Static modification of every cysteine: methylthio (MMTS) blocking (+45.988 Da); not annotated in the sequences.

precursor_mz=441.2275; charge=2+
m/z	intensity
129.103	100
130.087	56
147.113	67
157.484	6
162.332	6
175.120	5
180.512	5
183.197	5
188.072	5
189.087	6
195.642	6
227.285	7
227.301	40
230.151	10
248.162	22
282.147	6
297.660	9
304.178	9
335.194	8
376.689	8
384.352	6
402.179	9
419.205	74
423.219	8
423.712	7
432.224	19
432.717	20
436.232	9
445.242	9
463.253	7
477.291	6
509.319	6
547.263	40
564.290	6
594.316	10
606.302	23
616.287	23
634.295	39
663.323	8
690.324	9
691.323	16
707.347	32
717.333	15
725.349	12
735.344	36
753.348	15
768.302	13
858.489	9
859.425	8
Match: RFDQSTK - almost certain
Chemical formula: C37H60N12O13 | Error: +0.2 ppm | Neutral mass: 880.440 Da | Order taken from the database: none
Interpreted peaks: y1-H2O 129.103 | y1-NH3 130.087 | y1 147.113 | int ST 189.087 | y2-H2O 230.151 | y2 248.162 | b2 304.178 | y3 335.194 | b3-NH3 402.179 | b3 419.205 | prec-H2O++ 432.224 | prec-NH3++ 432.717 | y4-H2O 445.242 | y4 463.253 | b4 547.263 | a5 606.302 | b5-H2O 616.287 | b5 634.295 | a6 707.347 | b6-H2O 717.333 | y6 725.349 | b6 735.344

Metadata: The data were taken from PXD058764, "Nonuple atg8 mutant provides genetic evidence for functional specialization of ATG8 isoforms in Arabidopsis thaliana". organism=Arabidopsis thaliana. The sample: strain: Col-0; material: seedlings, 7-day-old; extract: streptavidin pull-down of biotinylated proteins, on-bead trypsin digest. enzyme=trypsin. Mass spectrometer: Orbitrap Exploris 480. Fragmentation method: HCD.